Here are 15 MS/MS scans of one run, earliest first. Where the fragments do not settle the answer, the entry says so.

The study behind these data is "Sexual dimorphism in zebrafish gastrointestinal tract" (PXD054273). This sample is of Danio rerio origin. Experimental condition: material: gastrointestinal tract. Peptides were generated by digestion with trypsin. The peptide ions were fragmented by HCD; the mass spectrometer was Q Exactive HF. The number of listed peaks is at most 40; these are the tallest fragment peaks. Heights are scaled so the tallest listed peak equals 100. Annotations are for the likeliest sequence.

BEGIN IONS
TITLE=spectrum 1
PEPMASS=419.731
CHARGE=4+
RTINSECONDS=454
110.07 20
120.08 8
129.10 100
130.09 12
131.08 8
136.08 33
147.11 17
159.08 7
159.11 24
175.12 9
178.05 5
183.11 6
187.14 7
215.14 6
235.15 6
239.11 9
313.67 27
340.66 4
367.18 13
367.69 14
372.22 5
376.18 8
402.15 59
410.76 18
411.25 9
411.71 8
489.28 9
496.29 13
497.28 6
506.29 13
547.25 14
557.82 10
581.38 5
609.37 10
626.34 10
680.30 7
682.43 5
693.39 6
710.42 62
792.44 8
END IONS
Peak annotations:
129.10  y1-H2O
159.11  a2
110.07  imm. H
147.11  y1
130.09  y1-NH3
626.34  y11++
557.82  y10++
792.44  y7
497.28  y13+++
372.22  y10+++
Matches:
1. SVHTHPPKPNSPHIK (favoured, 80%)
2. anything else (outside chance, 20%)
Observed mass: 1674.895 Da

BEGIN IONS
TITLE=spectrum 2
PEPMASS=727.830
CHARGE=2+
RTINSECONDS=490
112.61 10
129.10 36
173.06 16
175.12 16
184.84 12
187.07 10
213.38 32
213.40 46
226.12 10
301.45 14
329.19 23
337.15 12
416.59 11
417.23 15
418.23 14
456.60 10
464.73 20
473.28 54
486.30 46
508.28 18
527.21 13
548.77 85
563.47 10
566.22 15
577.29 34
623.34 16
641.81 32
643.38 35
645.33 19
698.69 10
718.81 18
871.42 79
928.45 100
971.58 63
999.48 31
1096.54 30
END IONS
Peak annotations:
928.45  y9
548.77  y11++
871.42  y8
473.28  y4
577.29  y12++
641.81  y13++
999.48  y10
1096.54  y11
464.73  y9++
645.33  y6
718.81  p-H2O++
175.12  y1
173.06  b2
566.22  b7-H2O
527.21  b6
226.12  int(GPA)
187.07  int(EG)
Matches:
1. GDEGPAGPEGDKGP(+15.99)R (favoured, 70%)
2. anything else (outside chance, 30%)
Observed mass: 1453.645 Da

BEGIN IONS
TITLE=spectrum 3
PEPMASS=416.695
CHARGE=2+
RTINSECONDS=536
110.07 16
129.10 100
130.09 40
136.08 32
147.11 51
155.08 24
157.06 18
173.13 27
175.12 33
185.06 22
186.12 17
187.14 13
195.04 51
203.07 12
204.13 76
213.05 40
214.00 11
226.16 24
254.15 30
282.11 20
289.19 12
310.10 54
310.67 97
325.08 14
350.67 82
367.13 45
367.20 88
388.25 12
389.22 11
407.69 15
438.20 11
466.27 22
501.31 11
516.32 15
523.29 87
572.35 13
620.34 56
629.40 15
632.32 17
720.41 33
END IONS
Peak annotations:
129.10  y1-H2O
310.67  y6++
367.20  y3
523.29  y5
350.67  y7-NH3++
204.13  y2
620.34  y6
310.10  b3
147.11  y1
195.04  b2-H2O
367.13  b4
130.09  y1-NH3
213.05  b2
136.08  imm. Y
254.15  int(PGV)
155.08  int(PG)
466.27  y4
185.06  a2
282.11  a3
186.12  y2-H2O
407.69  p-H2O++
Matches:
1. DN(-17.03)PGVYGK (favoured, 75%)
2. anything else (outside chance, 25%)
Observed mass: 831.375 Da

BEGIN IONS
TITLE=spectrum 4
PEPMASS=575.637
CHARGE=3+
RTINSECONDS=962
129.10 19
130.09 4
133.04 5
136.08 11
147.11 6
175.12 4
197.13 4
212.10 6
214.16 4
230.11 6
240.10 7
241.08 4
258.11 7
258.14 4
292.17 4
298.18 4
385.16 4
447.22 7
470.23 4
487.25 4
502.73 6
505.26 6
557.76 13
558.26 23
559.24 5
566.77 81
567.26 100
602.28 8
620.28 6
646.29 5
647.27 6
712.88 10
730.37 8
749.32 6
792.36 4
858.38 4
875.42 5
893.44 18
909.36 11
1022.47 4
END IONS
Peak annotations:
129.10  y1-H2O
712.88  y12++
147.11  y1
130.09  y1-NH3
Matches:
1. NSVSFMSREKELLGK (outside chance, 20%)
2. VSNPDSTH(+57.02)IEAKLTR (outside chance, 15%)
3. VSNPD(+57.02)STHIEAKLTR (outside chance, 5%)
4. VSNPDSTHIEAK(+57.02)LTR (outside chance, 5%)
5. anything else (uncertain, 55%)
Observed mass: 1723.889 Da

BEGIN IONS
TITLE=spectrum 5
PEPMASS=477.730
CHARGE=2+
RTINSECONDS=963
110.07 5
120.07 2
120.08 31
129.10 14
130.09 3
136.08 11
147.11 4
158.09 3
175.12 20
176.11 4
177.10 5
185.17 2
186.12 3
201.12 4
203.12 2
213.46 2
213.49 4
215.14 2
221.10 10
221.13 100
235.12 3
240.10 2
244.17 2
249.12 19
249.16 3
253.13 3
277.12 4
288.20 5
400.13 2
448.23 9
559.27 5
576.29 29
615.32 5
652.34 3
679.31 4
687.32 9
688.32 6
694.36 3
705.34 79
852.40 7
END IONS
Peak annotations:
221.13  a2
705.34  y5
120.08  imm. F
576.29  y4
175.12  y1
249.12  b2
687.32  y5-H2O
448.23  y3
852.40  y6
288.20  y2
559.27  y4-NH3
277.12  int(FE)
158.09  y1-NH3
Matches:
1. TFEQC(+57.02)IR as its M+1 isotope (secure, 99%)
Elemental formula: C40H64N12O13S; Share of listed intensity explained: 73%; Cleavages seen: 6 of 6; Observed mass: 953.445 Da (M+1 peak)

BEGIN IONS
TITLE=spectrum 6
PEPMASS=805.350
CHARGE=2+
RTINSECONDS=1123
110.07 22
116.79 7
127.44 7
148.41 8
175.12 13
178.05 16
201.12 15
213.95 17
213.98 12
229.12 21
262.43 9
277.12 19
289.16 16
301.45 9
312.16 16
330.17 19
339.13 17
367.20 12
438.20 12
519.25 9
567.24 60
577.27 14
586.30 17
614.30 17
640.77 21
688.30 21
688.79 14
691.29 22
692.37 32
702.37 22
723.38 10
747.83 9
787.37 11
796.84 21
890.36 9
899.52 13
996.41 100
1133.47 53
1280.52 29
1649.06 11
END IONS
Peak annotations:
996.41  y8
567.24  y9++
1133.47  y9
110.07  imm. H
691.29  y11++
796.84  p-NH3++
640.77  y10++
229.12  b2
330.17  b3
614.30  b5
289.16  y2
312.16  b3-H2O
201.12  a2
175.12  y1
747.83  y12++
519.25  y4
Matches:
1. DLTFHGEM(+31.99)QTENR (probable, 85%)
2. anything else (outside chance, 15%)
Elemental formula: C65H100N20O26S; Share of listed intensity explained: 55%; Cleavages seen: 8 of 12; Observed mass: 1608.685 Da

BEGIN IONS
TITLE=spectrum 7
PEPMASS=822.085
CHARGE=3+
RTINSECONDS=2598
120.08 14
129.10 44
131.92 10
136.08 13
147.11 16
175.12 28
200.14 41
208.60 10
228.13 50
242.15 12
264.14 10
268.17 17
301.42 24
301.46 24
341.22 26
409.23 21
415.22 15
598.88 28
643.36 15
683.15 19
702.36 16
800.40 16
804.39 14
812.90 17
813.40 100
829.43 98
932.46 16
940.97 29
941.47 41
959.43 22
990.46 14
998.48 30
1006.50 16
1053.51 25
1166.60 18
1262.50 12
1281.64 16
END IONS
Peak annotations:
829.43  y7
228.13  b2
200.14  a2
941.47  y17++
998.48  y18++
175.12  y1
341.22  b3
1053.51  y19-H2O++
409.23  y3
1166.60  y10
1281.64  y11
932.46  y17-H2O++
415.22  y7++
136.08  imm. Y
242.15  int(LQ)
Matches:
1. NLLQNPSPYGVN(+0.98)HTVPPPEPHR (probable, 85%)
2. anything else (outside chance, 15%)
Elemental formula: C110H166N32O33; Share of listed intensity explained: 48%; Cleavages seen: 9 of 21; Observed mass: 2463.233 Da

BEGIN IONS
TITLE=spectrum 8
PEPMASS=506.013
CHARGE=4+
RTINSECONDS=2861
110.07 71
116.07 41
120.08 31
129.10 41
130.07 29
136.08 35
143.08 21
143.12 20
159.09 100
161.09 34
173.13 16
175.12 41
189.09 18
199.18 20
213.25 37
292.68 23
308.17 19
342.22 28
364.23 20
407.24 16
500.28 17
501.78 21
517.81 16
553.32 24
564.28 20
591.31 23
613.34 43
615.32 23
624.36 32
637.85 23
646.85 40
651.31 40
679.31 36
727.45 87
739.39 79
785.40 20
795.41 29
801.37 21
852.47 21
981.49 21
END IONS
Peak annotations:
159.09  imm. W
739.39  y7
110.07  imm. H
175.12  y1
161.09  a2
624.36  y6
553.32  y5
852.47  y8
308.17  int(GIH)
189.09  b2
Matches:
1. STGGENRPAIWIDAGIHAR (probable, 90%)
Elemental formula: C87H137N29O27; Share of listed intensity explained: 34%; Cleavages seen: 6 of 18; Observed mass: 2020.023 Da

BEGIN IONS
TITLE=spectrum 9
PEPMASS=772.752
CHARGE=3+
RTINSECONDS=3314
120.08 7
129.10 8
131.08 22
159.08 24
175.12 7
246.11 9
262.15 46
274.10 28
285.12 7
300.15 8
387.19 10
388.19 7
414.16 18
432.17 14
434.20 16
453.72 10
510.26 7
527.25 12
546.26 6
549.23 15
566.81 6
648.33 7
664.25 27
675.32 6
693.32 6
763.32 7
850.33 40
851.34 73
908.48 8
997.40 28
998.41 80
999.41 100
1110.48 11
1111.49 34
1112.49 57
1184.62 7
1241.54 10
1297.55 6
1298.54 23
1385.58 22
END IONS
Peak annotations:
453.72  b8++
908.48  y9
129.10  y1-H2O
510.26  b9++
120.08  imm. F
648.33  b11++
1184.62  y11
566.81  b10++
Matches:
1. KPTQEGQHIIYITFAGGQISK (uncertain, 60%)
2. anything else (uncertain, 40%)
Observed mass: 2315.234 Da

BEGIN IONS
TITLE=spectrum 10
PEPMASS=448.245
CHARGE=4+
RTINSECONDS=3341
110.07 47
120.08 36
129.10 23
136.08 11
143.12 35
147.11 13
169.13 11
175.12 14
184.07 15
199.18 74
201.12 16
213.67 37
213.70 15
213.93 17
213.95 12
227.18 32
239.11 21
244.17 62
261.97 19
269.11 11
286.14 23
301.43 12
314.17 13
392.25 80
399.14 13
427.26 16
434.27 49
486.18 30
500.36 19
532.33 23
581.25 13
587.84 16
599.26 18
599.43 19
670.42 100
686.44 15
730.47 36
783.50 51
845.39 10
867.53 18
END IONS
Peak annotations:
434.27  y7++
110.07  imm. H
730.47  y6
486.18  b4
532.33  y9++
239.11  b2
599.43  y5
500.36  y4
867.53  y7
599.26  b5
587.84  y10-NH3++
175.12  y1
399.14  b3
581.25  b5-H2O
Matches:
1. THC(+57.02)SLQPVHMVLVLR (secure, 99%)
Elemental formula: C78H132N24O20S2; Share of listed intensity explained: 31%; Cleavages seen: 10 of 14; Observed mass: 1788.951 Da

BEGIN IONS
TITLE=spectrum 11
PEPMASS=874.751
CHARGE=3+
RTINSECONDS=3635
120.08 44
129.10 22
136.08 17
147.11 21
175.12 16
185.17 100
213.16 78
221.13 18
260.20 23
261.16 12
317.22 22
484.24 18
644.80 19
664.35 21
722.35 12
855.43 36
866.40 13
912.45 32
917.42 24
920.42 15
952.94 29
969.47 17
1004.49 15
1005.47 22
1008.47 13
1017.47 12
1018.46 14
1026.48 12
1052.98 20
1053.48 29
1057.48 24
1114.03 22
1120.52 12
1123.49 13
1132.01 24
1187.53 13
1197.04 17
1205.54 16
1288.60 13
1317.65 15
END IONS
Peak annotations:
185.17  a2
213.16  b2
120.08  imm. F
855.43  y7
952.94  y16++
1053.48  y18++ 13C
917.42  y15++
1132.01  y20++
260.20  y2
129.10  y1-H2O
147.11  y1
1052.98  y18++
136.08  imm. Y
969.47  y8
1197.04  y21-NH3++
1205.54  y21++
1317.65  y10
1123.49  y20-NH3++
1008.47  y17-H2O++
1017.47  y17++
261.16  int(LF)
Matches:
1. VLFGTAEAATNDDYK(+57.02)NPGYYDIK (outside chance, 30%)
2. VLFGTAEAATNDDYKNPGYYD(+57.02)IK (outside chance, 30%)
3. anything else (uncertain, 40%)
The peaks do not settle the modification site.
Observed mass: 2621.231 Da

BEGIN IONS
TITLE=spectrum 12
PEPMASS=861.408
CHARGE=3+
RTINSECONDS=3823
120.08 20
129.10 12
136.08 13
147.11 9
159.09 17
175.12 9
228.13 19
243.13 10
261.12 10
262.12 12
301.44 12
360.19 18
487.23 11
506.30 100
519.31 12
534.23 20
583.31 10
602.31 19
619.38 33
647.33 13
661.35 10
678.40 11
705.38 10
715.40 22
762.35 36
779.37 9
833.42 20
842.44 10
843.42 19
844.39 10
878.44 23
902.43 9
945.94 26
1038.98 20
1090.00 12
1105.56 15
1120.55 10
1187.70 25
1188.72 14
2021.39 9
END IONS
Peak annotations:
945.94  y19++
1038.98  y20++
120.08  imm. F
228.13  int(GGI)
159.09  imm. W
262.12  b3
519.31  y5
129.10  y1-H2O
487.23  b6-H2O
842.44  y8
583.31  y12-NH3++
705.38  y7
902.43  y18++
147.11  y1
Matches:
1. GGFAATWSTDSTGC(+57.02)GGIIHADTGTIK as its M+1 isotope (probable, 90%)
Elemental formula: C110H169N31O39S; Share of listed intensity explained: 28%; Cleavages seen: 8 of 25; Observed mass: 2581.202 Da (M+1 peak)

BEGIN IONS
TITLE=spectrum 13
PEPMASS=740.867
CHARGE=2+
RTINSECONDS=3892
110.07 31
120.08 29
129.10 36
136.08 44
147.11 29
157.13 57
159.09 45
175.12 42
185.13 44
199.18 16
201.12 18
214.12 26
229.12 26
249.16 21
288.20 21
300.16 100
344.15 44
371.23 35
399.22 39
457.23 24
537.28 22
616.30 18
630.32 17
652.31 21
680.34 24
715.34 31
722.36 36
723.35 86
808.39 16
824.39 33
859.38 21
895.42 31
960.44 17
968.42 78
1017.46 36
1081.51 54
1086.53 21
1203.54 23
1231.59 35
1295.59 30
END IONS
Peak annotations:
300.16  b3
968.42  y8
157.13  a2
1081.51  y9
185.13  b2
399.22  b4
129.10  y1-H2O
371.23  a4
1295.59  y11
147.11  y1
680.34  y6
808.39  y7
Matches:
1. ALDVIC(+57.02)QSIDSMK as its M+1 isotope (secure, 99%)
Elemental formula: C61H106N16O22S2; Share of listed intensity explained: 39%; Cleavages seen: 7 of 12; Observed mass: 1479.719 Da (M+1 peak)

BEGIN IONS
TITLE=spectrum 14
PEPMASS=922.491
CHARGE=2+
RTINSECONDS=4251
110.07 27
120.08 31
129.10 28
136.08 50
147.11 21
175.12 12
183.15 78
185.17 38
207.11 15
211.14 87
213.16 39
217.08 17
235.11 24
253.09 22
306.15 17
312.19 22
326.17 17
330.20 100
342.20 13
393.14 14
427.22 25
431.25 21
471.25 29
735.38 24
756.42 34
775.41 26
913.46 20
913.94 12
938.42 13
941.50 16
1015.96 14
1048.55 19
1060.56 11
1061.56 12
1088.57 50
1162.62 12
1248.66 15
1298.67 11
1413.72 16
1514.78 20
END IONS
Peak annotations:
330.20  y3
1088.57  b9
213.16  b2
185.17  a2
756.42  y7
120.08  imm. F
471.25  b4
427.22  int(PLDT)
312.19  y3-H2O
431.25  y4
1514.78  b13
326.17  int(PLD)
941.50  b8
1413.72  b12
342.20  b3
Matches:
1. LVEEIDKNFPLDTPIT (probable, 90%)
Elemental formula: C84H134N18O28; Share of listed intensity explained: 44%; Cleavages seen: 7 of 15; Observed mass: 1842.967 Da

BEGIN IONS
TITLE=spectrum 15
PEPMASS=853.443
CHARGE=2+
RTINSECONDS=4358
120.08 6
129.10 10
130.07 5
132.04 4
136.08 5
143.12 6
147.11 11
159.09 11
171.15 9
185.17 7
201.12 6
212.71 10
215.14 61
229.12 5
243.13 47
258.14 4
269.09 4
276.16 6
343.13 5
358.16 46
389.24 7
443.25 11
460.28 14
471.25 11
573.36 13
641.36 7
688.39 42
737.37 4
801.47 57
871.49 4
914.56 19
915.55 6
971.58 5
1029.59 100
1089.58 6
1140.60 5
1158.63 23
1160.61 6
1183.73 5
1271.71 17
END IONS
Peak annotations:
1029.59  y9
215.14  int(LE-CO)
801.47  y7
243.13  int(LE)
358.16  int(LED)
688.39  y6
1158.63  y10
914.56  y8
1271.71  y11
460.28  y4
573.36  y5
471.25  int(LEDL)
443.25  y4-NH3
147.11  y1
129.10  y1-H2O
389.24  y3
201.12  int(DL-CO)
276.16  y2
229.12  int(DL)
258.14  y2-H2O
Matches:
1. DC(+57.02)RLEDLLDLALEK as its M+3 isotope (secure, 99%)
Elemental formula: C72H123N19O26S; Share of listed intensity explained: 81%; Cleavages seen: 11 of 13; Observed mass: 1704.871 Da (M+3 peak)